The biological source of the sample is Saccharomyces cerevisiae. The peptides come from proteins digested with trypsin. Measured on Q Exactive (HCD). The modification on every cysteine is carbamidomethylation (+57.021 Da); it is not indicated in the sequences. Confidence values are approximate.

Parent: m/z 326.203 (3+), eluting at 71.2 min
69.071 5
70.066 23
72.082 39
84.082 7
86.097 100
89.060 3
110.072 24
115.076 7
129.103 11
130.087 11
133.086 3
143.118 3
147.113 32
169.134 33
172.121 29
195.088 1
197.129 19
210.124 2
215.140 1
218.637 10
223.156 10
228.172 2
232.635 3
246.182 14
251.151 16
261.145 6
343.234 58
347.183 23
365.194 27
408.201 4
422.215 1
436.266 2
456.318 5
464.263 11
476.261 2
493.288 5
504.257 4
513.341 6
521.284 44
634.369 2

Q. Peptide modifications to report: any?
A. No, none.

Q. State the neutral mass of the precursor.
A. Taking the proton mass 1.00728 off the m/z and then multiplying by 3 gives 975.587 Da.

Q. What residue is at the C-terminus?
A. That is lysine (K).

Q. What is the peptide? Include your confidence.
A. HINVGIPVK, probability 99%

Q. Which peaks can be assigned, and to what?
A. {"imm. P": 70.066, "imm. V": 72.082, "imm. K-NH3": 84.082, "imm. L/I": 86.097, "imm. H": 110.072, "y1-H2O+": 129.103, "y1-NH3+": 130.087, "y1+": 147.113, "internal PV-CO": 169.134, "y3++": 172.121, "internal PV": 197.129, "a2+": 223.156, "y2-H2O+": 228.172, "b4++": 232.635, "y2+": 246.182, "b2+": 251.151, "b5++": 261.145, "y3+": 343.234, "b3-H2O+": 347.183, "b3+": 365.194, "a4+": 436.266, "y4+": 456.318, "b4+": 464.263, "a5+": 493.288, "b5-NH3+": 504.257, "y5+": 513.341, "b5+": 521.284, "b6+": 634.369}

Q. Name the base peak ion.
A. Peak at m/z 86.097, assigned imm. L/I: the immonium ion of leucine or isoleucine.

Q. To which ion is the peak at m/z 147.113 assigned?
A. For m/z 147.113, the assignment is y1+: the last residue (K), charge 1+.